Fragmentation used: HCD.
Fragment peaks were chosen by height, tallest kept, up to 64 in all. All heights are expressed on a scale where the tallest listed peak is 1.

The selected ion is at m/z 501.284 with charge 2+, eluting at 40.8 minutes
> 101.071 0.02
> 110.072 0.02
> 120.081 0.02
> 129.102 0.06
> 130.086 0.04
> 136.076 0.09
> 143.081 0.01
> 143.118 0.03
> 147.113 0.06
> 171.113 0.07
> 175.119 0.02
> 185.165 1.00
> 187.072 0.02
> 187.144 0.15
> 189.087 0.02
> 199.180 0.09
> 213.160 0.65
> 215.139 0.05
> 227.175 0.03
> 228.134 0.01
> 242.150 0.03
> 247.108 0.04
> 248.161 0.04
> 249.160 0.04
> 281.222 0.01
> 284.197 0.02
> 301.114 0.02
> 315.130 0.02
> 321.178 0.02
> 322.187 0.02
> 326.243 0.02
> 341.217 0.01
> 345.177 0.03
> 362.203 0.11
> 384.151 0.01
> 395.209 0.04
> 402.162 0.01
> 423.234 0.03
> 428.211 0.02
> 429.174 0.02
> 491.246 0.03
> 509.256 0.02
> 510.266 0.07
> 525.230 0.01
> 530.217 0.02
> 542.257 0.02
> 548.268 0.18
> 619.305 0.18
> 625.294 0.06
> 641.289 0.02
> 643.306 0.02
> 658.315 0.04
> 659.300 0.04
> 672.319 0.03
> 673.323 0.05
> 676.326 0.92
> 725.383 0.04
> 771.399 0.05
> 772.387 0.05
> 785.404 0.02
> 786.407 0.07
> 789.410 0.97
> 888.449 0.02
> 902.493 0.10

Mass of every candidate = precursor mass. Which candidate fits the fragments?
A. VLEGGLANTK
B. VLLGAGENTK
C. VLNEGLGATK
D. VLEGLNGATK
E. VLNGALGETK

B = VLLGAGENTK.

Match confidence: 99%
Peak labels:
y1-H2O 129.102
y1-NH3 130.086
internal LG-CO 143.118
y1 147.113
internal LG 171.113
a2 185.165
internal GE 187.072
internal LL-CO 199.180
b2 213.160
internal LL 227.175
internal LGA 242.150
y2 248.161
internal LLG 284.197
internal GEN 301.114
internal GAGE 315.130
b3 326.243
y3-NH3 345.177
y3 362.203
y8 2+ 395.209
internal GENT 402.162
y4 491.246
y5 548.268
y6 619.305
y7-H2O 658.315
y7-NH3 659.300
y7 676.326
y8-H2O 771.399
y8-NH3 772.387
y8 789.410
y9 902.493